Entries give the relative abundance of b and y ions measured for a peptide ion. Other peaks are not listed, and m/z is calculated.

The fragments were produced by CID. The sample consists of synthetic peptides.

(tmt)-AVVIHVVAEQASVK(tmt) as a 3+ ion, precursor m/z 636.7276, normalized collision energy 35
{375.2472, 490} "b_5++"
{376.2757, 559} "y_1"
{400.2757, 20} "b_2"
{424.7814, 529} "b_6++"
{474.3156, 390} "b_7++"
{475.3441, 260} "y_2"
{499.3441, 50} "b_3"
{509.8342, 280} "b_8++"
{562.3762, 529} "y_3"
{574.3555, 340} "b_9++"
{580.3478, 10} "y_9++"
{612.4282, 210} "b_4"
{638.3848, 40} "b_10++"
{673.9033, 999} "b_11++"
{717.4193, 270} "b_12++"
{749.4871, 90} "b_5"
{761.4719, 170} "y_5"
{766.9536, 70} "b_13++"
{848.5555, 80} "b_6"
{890.5145, 130} "y_6"
{947.6240, 40} "b_7"
{961.5516, 130} "y_7"
{1018.6611, 10} "b_8"
{1060.6200, 80} "y_8"
{1147.7036, 10} "b_9"

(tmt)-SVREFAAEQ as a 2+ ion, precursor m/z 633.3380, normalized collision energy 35
{317.2022, 20} "b_1"
{351.2108, 50} "b_4++"
{416.2707, 50} "b_2"
{424.7450, 50} "b_5++"
{460.2636, 100} "b_6++"
{495.7821, 190} "b_7++"
{560.3034, 999} "b_8++"
{565.2617, 30} "y_5"
{572.3718, 30} "b_3"
{701.4144, 30} "b_4"
{848.4828, 20} "b_5"
{850.4053, 30} "y_7"
{919.5199, 40} "b_6"
{949.4738, 20} "y_8"
{990.5570, 70} "b_7"
{1119.5996, 100} "b_8"

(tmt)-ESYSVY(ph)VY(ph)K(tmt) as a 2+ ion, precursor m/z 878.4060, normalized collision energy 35
{359.2128, 380} "b_1"
{376.2757, 400} "y_1"
{446.2448, 370} "b_2"
{481.2054, 20} "y_4++"
{530.7396, 10} "y_5++"
{574.2556, 30} "y_6++"
{609.3082, 899} "b_3"
{619.3054, 260} "y_2"
{655.7872, 30} "y_7++"
{696.3402, 450} "b_4"
{699.3033, 10} "y_8++"
{718.3738, 340} "y_3"
{795.4086, 689} "b_5"
{961.4034, 999} "y_4"
{1038.4382, 240} "b_6"
{1060.4719, 280} "y_5"
{1137.5067, 170} "b_7"
{1147.5039, 839} "y_6"
{1310.5673, 200} "y_7"
{1380.5364, 320} "b_8"
{1397.5992, 310} "y_8"

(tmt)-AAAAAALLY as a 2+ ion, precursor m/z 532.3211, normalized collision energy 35
{295.1652, 333} "y_2"
{443.2816, 83} "b_3"
{514.3187, 333} "b_4"
{656.3929, 250} "b_6"
{769.4769, 999} "b_7"

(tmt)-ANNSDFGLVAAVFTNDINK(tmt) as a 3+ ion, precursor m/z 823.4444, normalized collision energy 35
{245.6630, 34} "y_2++"
{301.2073, 34} "b_1"
{359.7185, 69} "y_4++"
{376.2757, 930} "y_1"
{415.2502, 241} "b_2"
{416.7399, 103} "y_5++"
{467.2638, 69} "y_6++"
{490.3187, 930} "y_2"
{529.2932, 103} "b_3"
{540.7980, 207} "y_7++"
{590.3322, 69} "y_8++"
{603.4027, 448} "y_3"
{616.3252, 103} "b_4"
{661.3693, 241} "y_10++"
{718.4297, 345} "y_4"
{731.3522, 207} "b_5"
{767.4456, 241} "y_12++"
{795.9563, 654} "y_13++"
{832.4726, 517} "y_5"
{869.4905, 34} "y_14++"
{878.4205, 138} "b_6"
{927.0040, 172} "y_15++"
{933.5203, 999} "y_6"
{935.4420, 207} "b_7"
{970.5200, 138} "y_16++"
{1027.5414, 103} "y_17++"
{1048.5261, 310} "b_8"
{1080.5887, 586} "y_7"
{1084.5629, 69} "y_18++"
{1147.5945, 586} "b_9"
{1179.6571, 138} "y_8"
{1218.6316, 172} "b_10"
{1250.6942, 103} "y_9"
{1289.6687, 172} "b_11"
{1388.7372, 379} "b_12"
{1535.8055, 103} "b_13"

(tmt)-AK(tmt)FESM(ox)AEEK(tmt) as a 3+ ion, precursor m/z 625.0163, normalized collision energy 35
{467.7917, 999} "b_4++"
{505.3183, 250} "y_2"
{511.3078, 250} "b_5++"
{584.8254, 250} "b_6++"